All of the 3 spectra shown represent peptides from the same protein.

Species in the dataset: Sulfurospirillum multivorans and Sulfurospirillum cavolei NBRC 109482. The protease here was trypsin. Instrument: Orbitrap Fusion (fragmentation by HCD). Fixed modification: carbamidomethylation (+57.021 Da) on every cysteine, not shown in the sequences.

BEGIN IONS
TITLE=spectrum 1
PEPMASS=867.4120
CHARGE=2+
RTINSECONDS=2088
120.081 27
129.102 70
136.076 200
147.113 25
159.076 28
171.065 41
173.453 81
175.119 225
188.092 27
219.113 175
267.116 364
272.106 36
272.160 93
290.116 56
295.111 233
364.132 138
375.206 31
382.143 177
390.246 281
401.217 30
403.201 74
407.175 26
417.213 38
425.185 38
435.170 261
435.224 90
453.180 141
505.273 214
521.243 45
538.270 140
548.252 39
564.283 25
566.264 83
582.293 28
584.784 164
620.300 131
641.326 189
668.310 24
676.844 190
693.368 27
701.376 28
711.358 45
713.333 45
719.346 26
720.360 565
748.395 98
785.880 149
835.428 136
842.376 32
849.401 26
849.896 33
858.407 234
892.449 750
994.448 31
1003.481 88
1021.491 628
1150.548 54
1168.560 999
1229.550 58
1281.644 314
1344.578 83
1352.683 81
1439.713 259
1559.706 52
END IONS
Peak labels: F immonium (120.081) | Y immonium (136.076) | int(SA) (159.076) | y1 (175.119) | a2 (267.116) | int(MSA-H2O) (272.106) | int(SAL) (272.160) | int(MSA) (290.116) | b2 (295.111) | b3-H2O (364.132) | b3 (382.143) | y3 (390.246) | int(MSAL) (403.201) | a4 (425.185) | b4-H2O (435.170) | b4 (453.180) | y4 (505.273) | a5 (538.270) | b5-H2O (548.252) | b5 (566.264) | y10++ (584.784) | y5 (620.300) | y11++ (641.326) | y12++ (676.844) | y13-H2O++ (711.358) | b6 (713.333) | y13++ (720.360) | y6 (748.395) | y14++ (785.880) | y7 (835.428) | b7 (842.376) | precursor-H2O++ (858.407) | y8 (892.449) | y9-H2O (1003.481) | y9 (1021.491) | y10-H2O (1150.548) | y10 (1168.560) | b11 (1229.550) | y11 (1281.644) | b12 (1344.578) | y12 (1352.683) | y13 (1439.713) | b14 (1559.706)
Best hit: YMSALFEGSKDDSKR
Confidence in the match: 0.99
Could also be: nothing close

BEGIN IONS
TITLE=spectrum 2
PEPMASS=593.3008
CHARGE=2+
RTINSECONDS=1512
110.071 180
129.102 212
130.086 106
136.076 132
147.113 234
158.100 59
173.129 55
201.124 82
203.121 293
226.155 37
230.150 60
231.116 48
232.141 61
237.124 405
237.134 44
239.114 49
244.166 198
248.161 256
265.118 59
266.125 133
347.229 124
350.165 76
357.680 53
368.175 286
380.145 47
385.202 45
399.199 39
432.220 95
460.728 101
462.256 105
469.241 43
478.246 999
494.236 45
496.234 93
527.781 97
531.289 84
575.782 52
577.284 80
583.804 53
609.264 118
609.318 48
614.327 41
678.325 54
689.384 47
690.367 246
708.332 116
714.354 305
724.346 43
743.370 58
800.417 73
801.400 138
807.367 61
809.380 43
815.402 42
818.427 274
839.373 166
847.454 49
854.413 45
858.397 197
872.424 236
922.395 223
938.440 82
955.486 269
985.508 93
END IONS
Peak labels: H immonium (110.071) | y1-H2O (129.102) | y1-NH3 (130.086) | y1 (147.113) | int(VT-CO) (173.129) | int(VT) (201.124) | a2 (203.121) | y2-H2O (230.150) | b2 (231.116) | int(VH) (237.134) | y2 (248.161) | int(HQ) (266.125) | y3 (347.229) | b3-H2O (350.165) | b3 (368.175) | y4 (462.256) | y8-H2O++ (469.241) | y8++ (478.246) | int(HQLD) (494.236) | b4 (496.234) | y9++ (527.781) | y5 (577.284) | b5 (609.318) | y6 (690.367) | b6 (724.346) | y7-H2O (800.417) | y7-NH3 (801.400) | y7 (818.427) | b7 (839.373) | b8 (938.440) | y8 (955.486)
Best hit: MVHQLDDVTK
Confidence in the match: 0.99
Could also be: nothing close
Apparently also in the isolation window: TYDEM(ox)VAEGR (2+), giving y2 (232.141) | b2 (265.118) | b3 (380.145) | y4 (432.220) | y5 (531.289) | y6 (678.325) | y7 (807.367) | y8 (922.395)

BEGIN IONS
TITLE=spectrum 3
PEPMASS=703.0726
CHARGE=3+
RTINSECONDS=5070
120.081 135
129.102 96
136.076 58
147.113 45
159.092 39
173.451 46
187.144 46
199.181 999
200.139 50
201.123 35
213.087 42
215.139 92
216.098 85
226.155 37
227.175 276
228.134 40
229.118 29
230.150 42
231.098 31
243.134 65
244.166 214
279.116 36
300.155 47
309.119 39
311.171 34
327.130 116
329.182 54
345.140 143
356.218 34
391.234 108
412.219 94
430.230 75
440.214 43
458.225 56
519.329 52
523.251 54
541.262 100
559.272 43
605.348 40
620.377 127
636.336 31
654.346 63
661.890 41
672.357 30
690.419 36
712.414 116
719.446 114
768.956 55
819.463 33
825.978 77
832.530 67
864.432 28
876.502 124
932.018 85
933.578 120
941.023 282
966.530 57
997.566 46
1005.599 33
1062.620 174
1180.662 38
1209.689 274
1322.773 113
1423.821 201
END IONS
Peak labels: F immonium (120.081) | y1-H2O (129.102) | y1 (147.113) | int(IT-CO) (187.144) | a2 (199.181) | int(NI-CO) (200.139) | int(VT) (201.123) | int(ET-H2O) (213.087) | int(IT) (215.139) | int(TN) (216.098) | y2-H2O (226.155) | b2 (227.175) | int(NI) (228.134) | int(TK) (230.150) | int(ET) (231.098) | int(IE) (243.134) | y2 (244.166) | int(TNI-H2O) (311.171) | int(ETN-H2O) (327.130) | int(TNI) (329.182) | int(ETN) (345.140) | b3 (356.218) | y3 (391.234) | int(TNIT) (430.230) | int(IETN) (458.225) | y4 (519.329) | y10++ (605.348) | y5 (620.377) | y11++ (661.890) | y12++ (712.414) | y6 (719.446) | y13++ (768.956) | y14++ (825.978) | y7 (832.530) | y15++ (876.502) | y16-H2O++ (932.018) | y8 (933.578) | y16++ (941.023) | y17++ (997.566) | y9 (1062.620) | y10 (1209.689) | y11 (1322.773) | y12 (1423.821)
Best hit: LIETNITLFETLVTKFPK
Confidence in the match: 0.99
Could also be: nothing close

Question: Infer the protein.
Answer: Chemotaxis protein (SMUL_2300, A0AA86DYQ9, Sulfurospirillum multivorans).

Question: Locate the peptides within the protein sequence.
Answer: MVHQLDDVTK (78-87), LIETNITLFETLVTKFPK (120-137), YMSALFEGSKDDSKR (199-213).

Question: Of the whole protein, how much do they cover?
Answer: Coverage = 43/245 residues = 18%.